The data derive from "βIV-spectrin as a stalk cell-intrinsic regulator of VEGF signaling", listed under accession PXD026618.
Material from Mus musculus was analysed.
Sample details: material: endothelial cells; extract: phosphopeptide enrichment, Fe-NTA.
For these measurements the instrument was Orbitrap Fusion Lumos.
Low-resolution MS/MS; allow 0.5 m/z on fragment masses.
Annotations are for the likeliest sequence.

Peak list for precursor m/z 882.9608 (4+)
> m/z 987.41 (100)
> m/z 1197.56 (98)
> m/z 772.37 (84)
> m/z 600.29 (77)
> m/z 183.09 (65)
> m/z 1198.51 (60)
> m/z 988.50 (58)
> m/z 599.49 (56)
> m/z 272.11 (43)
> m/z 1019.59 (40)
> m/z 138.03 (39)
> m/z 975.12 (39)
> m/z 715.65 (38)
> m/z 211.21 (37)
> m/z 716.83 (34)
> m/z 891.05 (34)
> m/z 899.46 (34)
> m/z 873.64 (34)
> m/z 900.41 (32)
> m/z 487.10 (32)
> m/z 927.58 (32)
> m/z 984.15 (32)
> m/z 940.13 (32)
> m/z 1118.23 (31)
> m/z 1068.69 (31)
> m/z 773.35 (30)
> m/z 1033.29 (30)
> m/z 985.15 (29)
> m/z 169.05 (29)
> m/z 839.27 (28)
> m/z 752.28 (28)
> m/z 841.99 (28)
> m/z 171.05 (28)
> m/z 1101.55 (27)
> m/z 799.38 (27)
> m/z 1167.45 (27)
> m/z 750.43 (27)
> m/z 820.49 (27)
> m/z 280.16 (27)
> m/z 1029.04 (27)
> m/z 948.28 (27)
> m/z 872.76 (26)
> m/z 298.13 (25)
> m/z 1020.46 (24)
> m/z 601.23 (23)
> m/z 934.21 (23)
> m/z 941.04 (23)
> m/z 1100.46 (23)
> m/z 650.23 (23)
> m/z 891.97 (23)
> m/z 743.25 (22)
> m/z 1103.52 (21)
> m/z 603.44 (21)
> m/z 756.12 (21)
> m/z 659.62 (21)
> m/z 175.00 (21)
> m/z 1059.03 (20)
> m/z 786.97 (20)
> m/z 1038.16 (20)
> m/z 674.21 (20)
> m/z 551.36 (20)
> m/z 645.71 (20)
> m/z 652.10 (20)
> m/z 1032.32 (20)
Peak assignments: 987.41 (y9); 1197.56 (y11); 772.37 (y7); 600.29 (y5); 1198.51 (y11 isotope); 988.50 (y9 isotope); 599.49 (y11 2+); 272.11 (y2); 1019.59 (b21-H3PO4 2+); 899.46 (y26 3+); 900.41 (y8); 487.10 (y4); 927.58 (b19-H3PO4 2+); 984.15 (b20-H3PO4 2+); 1068.69 (b21 2+); 773.35 (y7 isotope); 171.05 (b2); 799.38 (y23 3+ or b15-H2O 2+); 601.23 (y5 isotope); 1100.46 (y10); 175.00 (y1)
Peptide candidates:
* VAS(+79.97)PLSPTSLTHTSRPPAALAPVPLSQGDLSQPR, 45%
* VASPLS(+79.97)PTSLTHTSRPPAALAPVPLSQGDLSQPR, 30%
* VASPLSPTSLTHTS(+79.97)RPPAALAPVPLSQGDLSQPR, 5%
* VASPLSPTS(+79.97)LTHTSRPPAALAPVPLSQGDLSQPR, 5%
Protein: PHD finger protein 23 (Phf23, Q8BSN5)
Protein positions: 145-178
Precursor neutral mass: 3527.814 Da